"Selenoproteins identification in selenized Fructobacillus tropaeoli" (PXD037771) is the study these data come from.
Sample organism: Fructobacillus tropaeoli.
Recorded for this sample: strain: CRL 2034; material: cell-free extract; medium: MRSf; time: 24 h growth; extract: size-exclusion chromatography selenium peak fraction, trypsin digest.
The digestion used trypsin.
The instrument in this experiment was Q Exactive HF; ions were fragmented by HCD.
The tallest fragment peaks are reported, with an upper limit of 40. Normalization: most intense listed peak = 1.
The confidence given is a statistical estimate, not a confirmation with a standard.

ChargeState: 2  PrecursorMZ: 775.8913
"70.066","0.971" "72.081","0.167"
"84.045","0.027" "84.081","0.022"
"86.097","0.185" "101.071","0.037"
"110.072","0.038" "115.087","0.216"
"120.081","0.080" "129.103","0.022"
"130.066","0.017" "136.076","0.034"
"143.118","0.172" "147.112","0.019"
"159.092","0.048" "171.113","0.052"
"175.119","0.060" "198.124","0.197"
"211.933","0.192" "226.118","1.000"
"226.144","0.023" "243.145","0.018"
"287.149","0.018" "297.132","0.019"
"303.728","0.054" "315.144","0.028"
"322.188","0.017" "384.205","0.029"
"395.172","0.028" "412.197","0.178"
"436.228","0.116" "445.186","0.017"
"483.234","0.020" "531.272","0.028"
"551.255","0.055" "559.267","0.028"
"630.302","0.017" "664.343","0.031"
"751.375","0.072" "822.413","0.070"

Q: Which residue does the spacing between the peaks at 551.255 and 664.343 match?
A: The observed gap, 113.088, agrees with the residue mass of leucine or isoleucine (L/I), 113.084.

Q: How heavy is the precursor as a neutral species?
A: Evaluating 2 × (m/z − 1.00728) gives 1549.768 Da.

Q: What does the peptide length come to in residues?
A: It has 13 residues.

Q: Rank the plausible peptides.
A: AVPQWFASIDNFR [very high]

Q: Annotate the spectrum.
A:
175.119: y1
322.188: y2
436.228: y3
551.255: y4
664.343: y5
751.375: y6
822.413: y7
171.113: b2
143.118: a2
198.124: internal PQ-CO
226.118: internal PQ
287.149: internal QW-CO
315.144: internal QW
412.197: internal PQW
559.267: internal PQWF
630.302: internal PQWFA
70.066: Imm-P
72.081: Imm-V
84.045: Imm-Q-NH3
86.097: Imm-L/I
101.071: Imm-Q
120.081: Imm-F
159.092: Imm-W